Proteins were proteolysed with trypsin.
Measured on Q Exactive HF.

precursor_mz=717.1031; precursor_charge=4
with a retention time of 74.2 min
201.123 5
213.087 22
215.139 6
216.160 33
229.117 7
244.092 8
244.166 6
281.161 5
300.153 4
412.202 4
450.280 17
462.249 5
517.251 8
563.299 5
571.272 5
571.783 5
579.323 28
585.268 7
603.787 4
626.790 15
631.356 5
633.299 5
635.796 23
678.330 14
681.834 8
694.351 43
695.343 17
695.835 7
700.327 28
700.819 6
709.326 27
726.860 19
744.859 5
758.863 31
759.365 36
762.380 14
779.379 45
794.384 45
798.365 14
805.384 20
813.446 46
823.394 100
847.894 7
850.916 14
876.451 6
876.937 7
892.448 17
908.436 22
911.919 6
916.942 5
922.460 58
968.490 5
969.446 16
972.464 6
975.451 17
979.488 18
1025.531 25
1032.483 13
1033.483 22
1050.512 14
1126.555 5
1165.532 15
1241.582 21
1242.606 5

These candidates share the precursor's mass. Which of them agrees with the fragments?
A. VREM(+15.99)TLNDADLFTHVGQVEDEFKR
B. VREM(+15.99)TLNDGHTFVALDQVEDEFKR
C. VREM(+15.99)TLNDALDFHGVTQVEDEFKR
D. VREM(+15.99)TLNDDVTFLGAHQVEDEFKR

Which one? B, VREM(+15.99)TLNDGHTFVALDQVEDEFKR. Count of matched b and y ions: 11 for A, 19 for B, 11 for C and 11 for D.

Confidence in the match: high
Interpreted peaks: [(201.123, "LD-CO internal"), (215.139, "TL internal"), (229.117, "LD internal"), (244.092, "DQ internal"), (281.161, "y4-H2O++"), (300.153, "ALD internal"), (412.202, "y6++"), (450.280, "y3"), (517.251, "y8-NH3++"), (579.323, "y4"), (585.268, "b10++"), (626.790, "b11-H2O++"), (633.299, "b5"), (635.796, "b11++"), (694.351, "y5"), (700.327, "b12-H2O++"), (700.819, "b12-NH3++"), (709.326, "b12++"), (758.863, "b13++"), (759.365, "b13++ isotope"), (794.384, "b14++"), (805.384, "y6-H2O"), (823.394, "y6"), (850.916, "b15++"), (908.436, "b16++"), (922.460, "y7"), (972.464, "b17++"), (975.451, "b8"), (1032.483, "b9"), (1033.483, "y8-NH3"), (1050.512, "y8"), (1165.532, "y9")]
Further peaks fit a co-eluting peptide: KLQVGDTAPDFSLTDTDLSK (3+, m/z 717.70): y5 563.299, y6 678.330, y7 779.379, b8 813.446, y9 979.488, y10 1126.555, y11 1241.582